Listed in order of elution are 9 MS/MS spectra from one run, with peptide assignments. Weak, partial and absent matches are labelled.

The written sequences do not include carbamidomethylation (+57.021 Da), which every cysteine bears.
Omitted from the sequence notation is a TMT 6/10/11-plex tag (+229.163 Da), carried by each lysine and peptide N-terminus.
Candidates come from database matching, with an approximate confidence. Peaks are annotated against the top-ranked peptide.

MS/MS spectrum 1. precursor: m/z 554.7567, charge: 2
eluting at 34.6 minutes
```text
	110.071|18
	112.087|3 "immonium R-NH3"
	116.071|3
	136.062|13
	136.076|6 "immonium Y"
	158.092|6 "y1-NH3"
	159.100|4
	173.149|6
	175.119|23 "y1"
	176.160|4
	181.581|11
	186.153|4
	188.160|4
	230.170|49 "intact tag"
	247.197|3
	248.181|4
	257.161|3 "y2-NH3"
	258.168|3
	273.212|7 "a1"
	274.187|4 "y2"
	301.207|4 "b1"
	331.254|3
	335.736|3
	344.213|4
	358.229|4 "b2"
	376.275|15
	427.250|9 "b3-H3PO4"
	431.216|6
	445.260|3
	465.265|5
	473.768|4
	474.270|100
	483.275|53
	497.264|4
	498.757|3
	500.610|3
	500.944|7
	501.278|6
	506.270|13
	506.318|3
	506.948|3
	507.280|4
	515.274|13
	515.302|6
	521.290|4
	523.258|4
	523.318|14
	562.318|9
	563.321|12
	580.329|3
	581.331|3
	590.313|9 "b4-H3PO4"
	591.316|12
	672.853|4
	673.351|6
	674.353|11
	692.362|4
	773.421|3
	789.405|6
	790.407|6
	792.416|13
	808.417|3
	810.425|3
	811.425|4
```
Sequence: AGS(ph)YM(ox)VR 70% or AGSY(ph)M(ox)VR 20%
The site of the modification is ambiguous.

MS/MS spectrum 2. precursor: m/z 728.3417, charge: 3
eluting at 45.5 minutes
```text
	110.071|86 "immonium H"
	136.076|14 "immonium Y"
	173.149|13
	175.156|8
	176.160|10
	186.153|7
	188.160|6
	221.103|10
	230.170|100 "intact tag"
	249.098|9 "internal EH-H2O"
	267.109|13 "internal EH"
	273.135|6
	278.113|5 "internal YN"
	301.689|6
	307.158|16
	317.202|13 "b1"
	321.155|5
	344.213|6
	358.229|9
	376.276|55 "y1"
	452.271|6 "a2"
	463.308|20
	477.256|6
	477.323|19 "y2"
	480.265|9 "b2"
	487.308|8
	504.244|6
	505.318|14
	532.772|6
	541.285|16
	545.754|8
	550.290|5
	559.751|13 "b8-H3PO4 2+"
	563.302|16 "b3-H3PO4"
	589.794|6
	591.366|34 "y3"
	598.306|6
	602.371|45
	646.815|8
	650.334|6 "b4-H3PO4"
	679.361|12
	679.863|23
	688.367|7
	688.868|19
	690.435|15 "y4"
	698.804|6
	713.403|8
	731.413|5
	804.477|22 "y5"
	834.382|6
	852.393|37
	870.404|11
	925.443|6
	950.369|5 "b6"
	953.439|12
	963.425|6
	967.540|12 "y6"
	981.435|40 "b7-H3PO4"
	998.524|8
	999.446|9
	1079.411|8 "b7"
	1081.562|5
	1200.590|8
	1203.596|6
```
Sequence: SYT(ph)SSDEHYNVNTK 65% or SYTS(ph)SDEHYNVNTK 20% or SYTSS(ph)DEHYNVNTK 15%
The site of the modification is ambiguous.

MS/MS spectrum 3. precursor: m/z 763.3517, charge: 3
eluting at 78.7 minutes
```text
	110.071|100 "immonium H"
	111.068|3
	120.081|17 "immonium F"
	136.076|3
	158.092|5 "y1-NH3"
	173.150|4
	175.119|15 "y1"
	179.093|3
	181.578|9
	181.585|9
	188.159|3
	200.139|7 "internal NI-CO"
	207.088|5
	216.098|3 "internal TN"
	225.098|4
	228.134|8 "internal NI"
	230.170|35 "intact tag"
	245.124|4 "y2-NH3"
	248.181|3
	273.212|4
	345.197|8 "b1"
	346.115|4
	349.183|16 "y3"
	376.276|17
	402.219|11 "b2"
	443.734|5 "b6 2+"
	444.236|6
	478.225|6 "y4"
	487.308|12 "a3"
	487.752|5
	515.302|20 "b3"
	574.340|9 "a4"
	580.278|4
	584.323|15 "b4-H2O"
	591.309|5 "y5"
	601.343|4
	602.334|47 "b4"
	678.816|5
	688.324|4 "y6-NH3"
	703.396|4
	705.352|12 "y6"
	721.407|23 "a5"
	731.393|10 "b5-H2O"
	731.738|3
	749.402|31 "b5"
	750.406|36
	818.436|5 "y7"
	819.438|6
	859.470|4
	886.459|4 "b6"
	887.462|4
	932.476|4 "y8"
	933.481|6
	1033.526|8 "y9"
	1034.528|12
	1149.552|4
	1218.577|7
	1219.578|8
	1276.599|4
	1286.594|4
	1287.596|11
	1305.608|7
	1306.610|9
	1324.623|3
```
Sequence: DGLSFHS(ph)SDTNINIESSR 55% or DGLSFHSS(ph)DTNINIESSR 45%
The site of the modification is ambiguous.

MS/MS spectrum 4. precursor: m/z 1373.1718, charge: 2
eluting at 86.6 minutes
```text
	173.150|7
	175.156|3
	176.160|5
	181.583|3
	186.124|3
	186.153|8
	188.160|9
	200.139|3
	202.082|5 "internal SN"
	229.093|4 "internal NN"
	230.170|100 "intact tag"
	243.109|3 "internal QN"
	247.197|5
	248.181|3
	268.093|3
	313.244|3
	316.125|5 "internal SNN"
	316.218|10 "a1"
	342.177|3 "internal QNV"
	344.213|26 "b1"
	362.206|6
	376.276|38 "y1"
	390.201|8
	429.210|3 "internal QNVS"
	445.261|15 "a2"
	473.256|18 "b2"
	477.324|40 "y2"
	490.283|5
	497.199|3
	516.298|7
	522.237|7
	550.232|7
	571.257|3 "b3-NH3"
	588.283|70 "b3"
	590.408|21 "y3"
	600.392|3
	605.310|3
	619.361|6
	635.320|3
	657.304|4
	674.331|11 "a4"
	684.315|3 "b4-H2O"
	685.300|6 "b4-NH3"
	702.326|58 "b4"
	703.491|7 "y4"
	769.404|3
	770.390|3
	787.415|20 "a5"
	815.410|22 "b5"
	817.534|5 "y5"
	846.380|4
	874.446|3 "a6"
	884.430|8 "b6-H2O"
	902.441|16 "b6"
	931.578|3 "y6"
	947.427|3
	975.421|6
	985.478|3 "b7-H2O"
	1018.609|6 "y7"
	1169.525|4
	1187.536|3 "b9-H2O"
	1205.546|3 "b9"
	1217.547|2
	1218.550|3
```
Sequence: NEDNISTSDT(ph)QNVSNNIITK 65% or NEDNISTS(ph)DTQNVSNNIITK 20% or NEDNIST(ph)SDTQNVSNNIITK 10%
The site of the modification is ambiguous.

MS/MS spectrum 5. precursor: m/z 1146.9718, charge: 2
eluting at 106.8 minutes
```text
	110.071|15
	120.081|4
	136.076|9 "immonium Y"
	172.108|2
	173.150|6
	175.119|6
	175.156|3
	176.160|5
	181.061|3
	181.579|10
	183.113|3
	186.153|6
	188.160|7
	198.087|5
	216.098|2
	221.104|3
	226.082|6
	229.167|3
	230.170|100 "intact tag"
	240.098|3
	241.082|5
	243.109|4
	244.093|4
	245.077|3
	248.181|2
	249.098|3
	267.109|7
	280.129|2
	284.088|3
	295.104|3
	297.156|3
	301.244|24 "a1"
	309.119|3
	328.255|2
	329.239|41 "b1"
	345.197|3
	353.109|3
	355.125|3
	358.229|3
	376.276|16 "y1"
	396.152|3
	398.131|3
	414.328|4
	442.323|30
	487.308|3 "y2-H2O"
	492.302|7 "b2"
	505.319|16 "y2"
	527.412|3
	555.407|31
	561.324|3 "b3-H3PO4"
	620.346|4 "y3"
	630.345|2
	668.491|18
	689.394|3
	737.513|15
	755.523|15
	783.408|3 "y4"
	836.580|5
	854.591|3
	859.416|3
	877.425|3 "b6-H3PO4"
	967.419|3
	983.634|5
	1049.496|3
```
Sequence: VYS(ph)SNDEY(ph)YYDEK 45% or VYS(ph)SNDEYY(ph)YDEK 20% or VYSS(ph)NDEY(ph)YYDEK 15% or VYSS(ph)NDEYY(ph)YDEK 10%
The site of the modification is ambiguous.

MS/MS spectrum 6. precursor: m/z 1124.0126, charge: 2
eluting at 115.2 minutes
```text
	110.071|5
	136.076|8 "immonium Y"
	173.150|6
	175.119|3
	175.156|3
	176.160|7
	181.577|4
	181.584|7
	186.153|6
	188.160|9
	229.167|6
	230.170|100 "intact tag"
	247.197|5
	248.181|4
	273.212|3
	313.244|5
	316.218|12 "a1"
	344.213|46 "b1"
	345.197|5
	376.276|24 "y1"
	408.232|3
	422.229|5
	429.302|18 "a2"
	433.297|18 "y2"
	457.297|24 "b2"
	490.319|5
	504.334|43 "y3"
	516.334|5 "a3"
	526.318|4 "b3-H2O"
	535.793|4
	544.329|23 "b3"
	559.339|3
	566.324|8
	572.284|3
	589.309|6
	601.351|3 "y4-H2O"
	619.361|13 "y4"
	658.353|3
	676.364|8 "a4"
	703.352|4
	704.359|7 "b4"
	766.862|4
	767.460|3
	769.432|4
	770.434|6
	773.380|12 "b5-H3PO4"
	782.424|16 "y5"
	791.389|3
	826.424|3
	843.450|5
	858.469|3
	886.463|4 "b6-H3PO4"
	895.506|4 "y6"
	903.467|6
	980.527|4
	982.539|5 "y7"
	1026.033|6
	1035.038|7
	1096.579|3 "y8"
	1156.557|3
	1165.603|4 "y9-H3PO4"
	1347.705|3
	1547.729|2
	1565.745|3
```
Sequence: NLSCS(ph)LS(ph)NSIYDAGK 99%

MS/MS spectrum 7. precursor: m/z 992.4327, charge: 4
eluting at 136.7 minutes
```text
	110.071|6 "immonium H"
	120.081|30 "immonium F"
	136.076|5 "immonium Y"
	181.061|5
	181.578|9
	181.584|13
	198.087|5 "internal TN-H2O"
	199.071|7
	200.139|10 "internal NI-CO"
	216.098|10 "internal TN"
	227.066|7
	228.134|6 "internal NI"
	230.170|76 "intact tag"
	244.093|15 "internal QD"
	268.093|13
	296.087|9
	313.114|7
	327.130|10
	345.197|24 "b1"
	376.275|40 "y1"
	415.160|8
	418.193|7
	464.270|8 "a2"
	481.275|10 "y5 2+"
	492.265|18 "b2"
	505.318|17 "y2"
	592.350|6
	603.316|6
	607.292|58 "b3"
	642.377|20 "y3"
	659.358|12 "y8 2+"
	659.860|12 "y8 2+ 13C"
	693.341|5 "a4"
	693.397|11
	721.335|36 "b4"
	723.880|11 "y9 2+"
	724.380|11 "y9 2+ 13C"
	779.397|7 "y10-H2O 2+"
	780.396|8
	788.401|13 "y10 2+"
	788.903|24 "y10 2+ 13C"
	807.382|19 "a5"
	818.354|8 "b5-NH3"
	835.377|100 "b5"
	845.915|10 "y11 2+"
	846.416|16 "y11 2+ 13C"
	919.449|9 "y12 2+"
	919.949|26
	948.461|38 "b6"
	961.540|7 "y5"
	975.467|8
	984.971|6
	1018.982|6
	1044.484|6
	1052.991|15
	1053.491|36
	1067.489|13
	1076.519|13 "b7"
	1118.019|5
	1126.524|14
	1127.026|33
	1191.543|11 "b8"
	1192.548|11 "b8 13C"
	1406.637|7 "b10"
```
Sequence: DFDNNIQDTNLFS(ph)S(ph)EFDEELNEYRHEK 85% or DFDNNIQDT(ph)NLFS(ph)SEFDEELNEYRHEK 5% or DFDNNIQDT(ph)NLFSS(ph)EFDEELNEYRHEK 5%
The site of the modification is ambiguous.

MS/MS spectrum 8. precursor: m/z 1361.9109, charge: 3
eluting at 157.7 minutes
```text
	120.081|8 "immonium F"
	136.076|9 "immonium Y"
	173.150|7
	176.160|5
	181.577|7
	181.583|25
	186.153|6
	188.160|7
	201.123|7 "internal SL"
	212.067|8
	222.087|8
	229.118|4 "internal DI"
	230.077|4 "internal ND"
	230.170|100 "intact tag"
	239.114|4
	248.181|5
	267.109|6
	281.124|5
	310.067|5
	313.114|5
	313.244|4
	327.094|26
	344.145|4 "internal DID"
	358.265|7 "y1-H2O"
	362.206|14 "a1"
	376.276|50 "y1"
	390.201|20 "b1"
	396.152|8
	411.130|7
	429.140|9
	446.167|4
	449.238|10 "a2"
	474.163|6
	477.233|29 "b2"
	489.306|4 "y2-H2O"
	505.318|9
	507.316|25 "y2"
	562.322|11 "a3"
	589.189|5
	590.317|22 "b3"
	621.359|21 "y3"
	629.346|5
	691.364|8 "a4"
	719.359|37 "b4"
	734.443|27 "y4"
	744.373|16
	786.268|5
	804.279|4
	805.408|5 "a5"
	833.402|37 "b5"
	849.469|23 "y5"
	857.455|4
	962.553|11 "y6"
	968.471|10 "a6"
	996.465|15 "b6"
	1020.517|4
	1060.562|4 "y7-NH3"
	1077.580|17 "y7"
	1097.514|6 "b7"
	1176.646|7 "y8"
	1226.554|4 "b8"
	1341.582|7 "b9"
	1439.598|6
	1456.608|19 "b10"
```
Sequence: CSLENYTEDDVTS(ph)NPS(ph)NDFDNTVDIDLNMK 30% or CSLENYTEDDVT(ph)S(ph)NPSNDFDNTVDIDLNMK 20% or CSLENYTEDDVT(ph)SNPS(ph)NDFDNTVDIDLNMK 20% or CSLENYTEDDVTS(ph)NPSNDFDNT(ph)VDIDLNMK 10% or something unlisted 20%
The site of the modification is ambiguous.

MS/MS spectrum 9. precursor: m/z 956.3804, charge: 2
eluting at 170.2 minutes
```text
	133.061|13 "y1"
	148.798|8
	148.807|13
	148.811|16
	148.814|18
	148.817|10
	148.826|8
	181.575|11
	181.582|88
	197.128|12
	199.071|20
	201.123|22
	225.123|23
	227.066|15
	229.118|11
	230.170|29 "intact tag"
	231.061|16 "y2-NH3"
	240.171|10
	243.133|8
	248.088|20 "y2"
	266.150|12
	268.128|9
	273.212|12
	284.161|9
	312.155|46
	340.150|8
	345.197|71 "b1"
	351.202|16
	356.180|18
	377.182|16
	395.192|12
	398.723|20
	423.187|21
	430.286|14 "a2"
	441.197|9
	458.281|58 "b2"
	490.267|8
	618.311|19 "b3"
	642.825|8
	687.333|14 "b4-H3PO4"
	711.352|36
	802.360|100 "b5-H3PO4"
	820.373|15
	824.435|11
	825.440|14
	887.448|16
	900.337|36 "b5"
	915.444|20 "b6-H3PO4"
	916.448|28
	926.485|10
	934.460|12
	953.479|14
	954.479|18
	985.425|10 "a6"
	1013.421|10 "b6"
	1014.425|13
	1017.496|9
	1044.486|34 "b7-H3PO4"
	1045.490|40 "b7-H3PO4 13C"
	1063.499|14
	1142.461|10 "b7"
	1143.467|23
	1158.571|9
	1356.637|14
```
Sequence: DICS(ph)DIELT(ph)DIDN 99%

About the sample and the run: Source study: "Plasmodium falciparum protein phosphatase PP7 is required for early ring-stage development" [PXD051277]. Species of origin: Plasmodium falciparum 3D7. Sample conditions: strain: 3D7 DiCre PP7-HA:loxP; material: schizonts (saponin-lysed parasite pellet); medium: RPMI 1640 with Albumax II in human erythrocytes; extract: SMOAC phosphopeptide enrichment, basic reversed-phase fractionation; tmt channels: vehicle (DMSO) vs rapamycin-induced PP7 disruption, 5 each; fraction: fraction 4. Proteolysis: trypsin. Fragmentation: HCD; instrument: Orbitrap Eclipse.